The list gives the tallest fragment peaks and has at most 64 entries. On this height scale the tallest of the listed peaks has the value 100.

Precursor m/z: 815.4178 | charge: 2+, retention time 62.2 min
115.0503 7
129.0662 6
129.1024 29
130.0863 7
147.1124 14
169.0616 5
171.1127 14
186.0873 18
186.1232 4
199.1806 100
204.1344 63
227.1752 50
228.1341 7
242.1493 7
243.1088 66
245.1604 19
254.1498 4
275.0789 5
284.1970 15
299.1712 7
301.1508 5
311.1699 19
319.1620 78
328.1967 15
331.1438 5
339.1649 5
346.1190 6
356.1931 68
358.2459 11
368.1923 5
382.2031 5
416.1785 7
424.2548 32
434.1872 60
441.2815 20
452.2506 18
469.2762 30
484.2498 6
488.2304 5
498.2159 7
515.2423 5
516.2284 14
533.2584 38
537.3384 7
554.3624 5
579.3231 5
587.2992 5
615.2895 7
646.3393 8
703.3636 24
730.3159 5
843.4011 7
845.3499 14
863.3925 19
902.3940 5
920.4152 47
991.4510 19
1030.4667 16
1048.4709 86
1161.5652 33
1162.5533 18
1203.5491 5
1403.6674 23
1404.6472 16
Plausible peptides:
#1 ILGGQLGAGC[Carbamidomethyl]GLVDN[Deamidated]GK (99%)
Mods: carbamidomethylation on C10 and deamidation on N15; Molecular formula: C68H116N20O24S; Monoisotopic mass: 1628.8192 Da; Intensity explained: 82%; Bonds covered: 14 of 16; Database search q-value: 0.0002
Peak identities:
mz,ion
199.1806,a2
1048.4709,y11
319.1620,y3
356.1931,internal LGGQ
243.1088,internal GGQ
204.1344,y2
434.1872,y4
227.1752,b2
920.4152,y9
533.2584,y5
1161.5652,y12
469.2762,b5
129.1024,y1-H2O
703.3636,y7
1403.6674,y15
441.2815,a5
991.4510,y10
863.3925,y8
452.2506,b5-NH3
186.0873,internal GQ
1030.4667,y11-H2O
284.1970,b3
171.1127,internal LG
147.1124,y1
516.2284,y5-NH3
646.3393,y6
416.1785,y4-H2O
228.1341,internal LGG
242.1493,internal QL
115.0503,internal GG
299.1712,internal GQL
130.0863,y1-NH3
346.1190,internal GAGC[Carbamidomethyl]
129.0662,internal GA
902.3940,y9-H2O
515.2423,y5-H2O
301.1508,y3-H2O
275.0789,internal GC[Carbamidomethyl]G
331.1438,internal C[Carbamidomethyl]GL
186.1232,y2-H2O

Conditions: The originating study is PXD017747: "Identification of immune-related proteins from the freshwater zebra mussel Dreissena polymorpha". Taxonomy: Dreissena polymorpha. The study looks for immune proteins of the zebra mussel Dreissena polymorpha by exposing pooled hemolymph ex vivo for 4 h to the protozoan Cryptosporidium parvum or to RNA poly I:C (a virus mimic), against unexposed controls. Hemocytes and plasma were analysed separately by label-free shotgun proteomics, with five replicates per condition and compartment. The digest was prepared with trypsin. MS instrument: Q Exactive HF.